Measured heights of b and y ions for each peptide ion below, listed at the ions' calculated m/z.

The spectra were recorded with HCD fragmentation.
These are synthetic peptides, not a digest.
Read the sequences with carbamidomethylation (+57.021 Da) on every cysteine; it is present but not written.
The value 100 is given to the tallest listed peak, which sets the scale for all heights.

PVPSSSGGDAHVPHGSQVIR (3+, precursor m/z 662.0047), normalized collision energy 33
175.119   13% (y1)
197.128   16% (b2)
398.725   5% (y7(2+))
447.251   13% (y8(2+))
659.383   12% (y6)
796.442   14% (y7)
802.400   11% (y16(2+))
845.916   15% (y17(2+))
893.495   100% (y8)
992.564   7% (y9)
1129.623   5% (y10)

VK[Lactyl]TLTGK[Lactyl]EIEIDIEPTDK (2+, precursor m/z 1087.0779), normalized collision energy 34
147.113   6% (y1)
262.140   9% (y2)
300.192   51% (b2)
363.187   6% (y3)
401.239   40% (b3)
460.240   100% (y4)
514.324   4% (b4)
589.283   21% (y5)
615.371   2% (b5)
672.393   3% (b6)
702.367   21% (y6)
817.394   28% (y7)
872.509   3% (b7)
930.478   16% (y8)
956.512   2% (b16(2+))
1001.551   4% (b8)
1059.520   19% (y9)
1114.635   2% (b9)
1172.604   21% (y10)
1243.678   2% (b10)
1301.647   22% (y11)
1501.763   8% (y12)
1558.785   28% (y13)
1659.832   17% (y14)
1772.916   6% (y15)
1873.964   8% (y16)

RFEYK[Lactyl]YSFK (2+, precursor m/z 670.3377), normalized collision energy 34
147.113   100% (y1)
294.181   66% (y2)
304.177   5% (b2)
381.213   38% (y3)
398.703   17% (b5(2+))
433.219   26% (b3)
480.235   4% (b6(2+))
523.751   14% (b7(2+))
544.277   24% (y4)
596.283   29% (b4)
744.393   9% (y5)
796.399   100% (b5)
907.456   11% (y6)
959.462   50% (b6)
1036.499   4% (y7)
1046.494   81% (b7)
1183.567   9% (y8)
1193.563   46% (b8)

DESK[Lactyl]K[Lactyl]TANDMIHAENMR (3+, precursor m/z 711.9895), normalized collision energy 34
175.119   9% (y1)
245.077   33% (b2)
306.159   5% (y2)
332.109   4% (b3)
379.174   25% (y6(2+))
417.198   3% (b6(2+))
420.202   14% (y3)
435.716   5% (y7(2+))
501.236   7% (y8(2+))
532.225   3% (b4)
549.245   21% (y4)
558.750   7% (y9(2+))
615.771   16% (y10(2+))
620.282   55% (y5)
651.290   21% (y11(2+))
701.814   44% (y12(2+))
732.341   4% (b5)
757.341   100% (y6)
793.362   12% (b13(2+))
801.872   27% (y13(2+))
833.389   2% (b6)
870.425   36% (y7)
901.930   4% (y14(2+))
904.426   1% (b7)
945.446   3% (y15(2+))
1001.466   19% (y8)
1116.492   16% (y9)
1133.496   1% (b9)
1230.535   18% (y10)
1301.573   17% (y11)
1402.620   13% (y12)
1585.716   1% (b13)
1602.736   3% (y13)

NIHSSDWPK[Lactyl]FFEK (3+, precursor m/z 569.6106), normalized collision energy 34
147.113   27% (y1)
228.134   6% (b2)
276.155   17% (y2)
365.193   28% (b3)
420.685   3% (b7(2+))
423.224   20% (y3)
434.234   60% (y6(2+))
452.225   13% (b4)
539.257   5% (b5)
570.292   33% (y4)
654.284   69% (b6)
770.408   44% (y5)
780.859   2% (b12(2+))
840.363   22% (b7)
867.461   100% (y6)
937.416   2% (b8)
1137.532   3% (b9)

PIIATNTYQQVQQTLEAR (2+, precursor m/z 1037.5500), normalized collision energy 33
175.119   18% (y1)
211.144   100% (b2)
246.156   25% (y2)
324.228   31% (b3)
375.199   14% (y3)
395.265   19% (b4)
488.283   5% (y4)
496.313   6% (b5)
589.330   15% (y5)
610.356   3% (b6)
717.389   15% (y6)
845.448   22% (y7)
944.516   15% (y8)
1072.575   28% (y9)
1200.633   31% (y10)
1363.696   37% (y11)
1464.744   22% (y12)
1578.787   26% (y13)
1679.835   29% (y14)
1750.872   20% (y15)
1863.956   9% (y16)

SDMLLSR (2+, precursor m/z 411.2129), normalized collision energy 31
175.119   24% (y1)
203.066   39% (b2)
244.663   1% (y4(2+))
262.151   28% (y2)
310.183   4% (y5(2+))
334.107   27% (b3)
367.697   1% (y6(2+))
375.235   100% (y3)
447.191   3% (b4)
488.319   83% (y4)
560.275   1% (b5)
619.360   80% (y5)
734.387   12% (y6)

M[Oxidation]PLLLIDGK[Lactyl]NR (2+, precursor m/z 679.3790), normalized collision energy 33
175.119   10% (y1)
245.095   33% (b2)
289.162   3% (y2)
358.180   50% (b3)
387.709   1% (y6(2+))
471.264   20% (b4)
489.278   1% (y3)
546.299   62% (y4)
584.348   7% (b5)
605.861   3% (y10(2+))
661.326   44% (y5)
697.432   1% (b6)
774.410   77% (y6)
887.495   100% (y7)
1000.579   83% (y8)
1113.663   23% (y9)
1183.639   1% (b10)
1210.715   11% (y10)

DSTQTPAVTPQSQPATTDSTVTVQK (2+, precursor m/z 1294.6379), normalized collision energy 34
147.113   5% (y1)
203.066   6% (b2)
275.171   12% (y2)
304.114   6% (b3)
374.240   16% (y3)
432.173   6% (b4)
475.287   28% (y4)
533.220   39% (b5)
574.356   13% (y5)
630.273   6% (b6)
675.404   8% (y6)
701.310   8% (b7)
762.436   23% (y7)
800.378   16% (b8)
844.429   11% (y16(2+))
877.463   16% (y8)
901.426   10% (b9)
978.510   16% (y9)
1079.558   17% (y10)
1150.595   12% (y11)
1247.648   100% (y12)
1462.738   18% (y14)
1687.850   51% (y16)
1788.897   28% (y17)

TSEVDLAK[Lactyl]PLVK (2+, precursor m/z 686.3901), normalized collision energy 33
147.113   12% (y1)
189.087   20% (b2)
246.181   11% (y2)
318.130   28% (b3)
359.265   2% (y3)
417.198   6% (b4)
420.781   1% (y7(2+))
456.318   100% (y4)
532.225   6% (b5)
645.309   1% (b6)
656.434   29% (y5)
716.346   2% (b7)
727.471   42% (y6)
840.555   24% (y7)
916.462   14% (b8)
955.582   61% (y8)
1054.651   24% (y9)
1183.693   9% (y10)
1270.725   1% (y11)